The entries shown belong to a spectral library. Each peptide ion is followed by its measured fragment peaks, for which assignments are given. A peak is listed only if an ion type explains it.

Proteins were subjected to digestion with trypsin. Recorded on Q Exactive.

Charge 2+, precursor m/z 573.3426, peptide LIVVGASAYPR
199.186 100 a2
227.182 45 b2
228.139 31 internal VGA
326.251 23 b3
460.272 13 y9^2
506.272 16 y4
646.313 20 y6-H2O
664.342 13 y6
721.373 68 y7
802.449 14 y8-H2O
820.428 48 y8
919.512 67 y9
Confidence in the match: 0.99